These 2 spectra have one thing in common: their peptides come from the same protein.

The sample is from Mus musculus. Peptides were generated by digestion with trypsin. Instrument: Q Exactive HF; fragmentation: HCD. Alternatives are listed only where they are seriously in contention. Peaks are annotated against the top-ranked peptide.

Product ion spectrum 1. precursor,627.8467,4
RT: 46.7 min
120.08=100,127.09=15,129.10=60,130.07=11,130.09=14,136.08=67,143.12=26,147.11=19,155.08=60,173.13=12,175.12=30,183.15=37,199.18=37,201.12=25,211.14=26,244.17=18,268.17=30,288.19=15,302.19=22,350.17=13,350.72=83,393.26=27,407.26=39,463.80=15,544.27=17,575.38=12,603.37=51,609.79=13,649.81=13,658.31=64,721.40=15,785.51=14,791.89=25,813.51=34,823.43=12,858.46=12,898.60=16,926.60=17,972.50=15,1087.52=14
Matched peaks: 175.12 = y1 +R, 721.40 = y6, 858.46 = y7 +H, 972.50 = y8 +N, 1087.52 = y9 +N(+0.98), 544.27 = y9²⁺, 609.79 = y10²⁺ +M, 658.31 = y11²⁺ +P, 791.89 = y14²⁺ +PGL, 603.37 = b5, 302.19 = b5²⁺, 350.72 = b6²⁺ +P, 813.51 = b7 +I, 926.60 = b8 +L, 463.80 = b8²⁺, 649.81 = y11-NH3²⁺, 575.38 = a5, 785.51 = a7, 898.60 = a8, 127.09 = PG-CO internal, 155.08 = PG internal, 183.15 = IP-CO internal, 211.14 = IP internal, 268.17 = LPG internal, 136.08 = immonium Y
Rank 1: HRIPVPILPGLPMN(+0.98)NHGNYIVR
Chance of being right: 0.90
Not ruled out: HRIPVPILPGLPMNN(+0.98)HGNYIVR [0.10]
The site of the modification is ambiguous.

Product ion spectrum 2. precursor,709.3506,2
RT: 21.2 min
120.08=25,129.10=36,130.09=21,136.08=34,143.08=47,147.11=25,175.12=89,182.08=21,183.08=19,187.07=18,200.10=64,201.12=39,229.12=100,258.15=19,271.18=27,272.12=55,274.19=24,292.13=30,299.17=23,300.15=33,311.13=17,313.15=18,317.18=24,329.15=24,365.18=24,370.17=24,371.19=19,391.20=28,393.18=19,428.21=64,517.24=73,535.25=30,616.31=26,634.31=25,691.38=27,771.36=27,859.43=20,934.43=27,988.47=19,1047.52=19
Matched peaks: 147.11 = y1 +K, 634.31 = y6, 771.36 = y7 +H, 934.43 = y8 +Y, 1047.52 = y9 +L, 143.08 = b2 +AA, 272.12 = b3 +E, 371.19 = b4 +V, 129.10 = y1-H2O, 130.09 = y1-NH3, 300.15 = AEV internal, 136.08 = immonium Y
Rank 1: AAEVLYHEDGSVK
Chance of being right: 0.99
Not ruled out: -

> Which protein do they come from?
Electron transfer flavoprotein-ubiquinone oxidoreductase, mitochondrial (Etfdh, Q921G7).

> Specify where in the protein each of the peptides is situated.
HRIPVPILPGLPMNNHGNYIVR (153-174), AAEVLYHEDGSVK (199-211).

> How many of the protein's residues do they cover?
35 of 616 amino acid residues (6%).